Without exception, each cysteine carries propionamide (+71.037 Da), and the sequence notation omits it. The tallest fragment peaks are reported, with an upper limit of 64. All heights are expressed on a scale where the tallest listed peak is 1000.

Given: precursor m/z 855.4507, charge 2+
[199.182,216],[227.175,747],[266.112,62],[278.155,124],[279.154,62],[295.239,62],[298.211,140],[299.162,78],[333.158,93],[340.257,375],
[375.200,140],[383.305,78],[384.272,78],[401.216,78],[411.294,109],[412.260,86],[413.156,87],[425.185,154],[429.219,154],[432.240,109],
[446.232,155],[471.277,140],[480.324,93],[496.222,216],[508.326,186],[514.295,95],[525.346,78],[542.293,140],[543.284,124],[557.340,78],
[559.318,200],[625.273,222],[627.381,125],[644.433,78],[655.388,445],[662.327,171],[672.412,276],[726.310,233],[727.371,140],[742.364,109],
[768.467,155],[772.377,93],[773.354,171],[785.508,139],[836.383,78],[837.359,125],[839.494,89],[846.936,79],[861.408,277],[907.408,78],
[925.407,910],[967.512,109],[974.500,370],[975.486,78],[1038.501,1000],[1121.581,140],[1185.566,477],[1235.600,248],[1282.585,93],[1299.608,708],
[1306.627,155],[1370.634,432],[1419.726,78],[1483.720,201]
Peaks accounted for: y9 = 1038.501; y8 = 925.407; b2 = 227.175; y11 = 1299.608; y10 = 1185.566; b6-NH3 = 655.388; y12 = 1370.634; b3 = 340.257; y8-CH4SO = 861.408; b6 = 672.412; y11-CH4SO = 1235.600; y6 = 726.310; y5 = 625.273; a2 = 199.182; y4 = 496.222; y13 = 1483.720; b7-NH3 = 768.467; y3 = 425.185; internal LLA = 298.211; internal NFL = 375.200; y7-NH3 = 837.359; y2 = 278.155; b4 = 411.294; y13++ = 742.364; y11-NH3 = 1282.585; b8-NH3 = 839.494; precursor-NH3++ = 846.936; b5 = 525.346; y8-H2O = 907.408; y13-CH4SO = 1419.726
Assignment: ILLANFLAQTEAM(+15.99)MK
Reliability: highly likely, 85%
Competing matches: ILLANFLAQTEAMM(+15.99)K, less likely, 10%
Modifications: oxidation on M13
Elemental formula: C76H128N18O22S2
Mass error: -1.4 ppm
Intensity explained: 68%
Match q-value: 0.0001
Residues whose order the peaks leave open: A8-Q9, M14-K15

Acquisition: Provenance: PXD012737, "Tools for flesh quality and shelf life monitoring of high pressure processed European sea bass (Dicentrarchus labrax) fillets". Biological source: Dicentrarchus labrax. Sample conditions: run type: pooled QC. Proteins were subjected to digestion with trypsin. The experiment used TripleTOF 5600 as its mass spectrometer.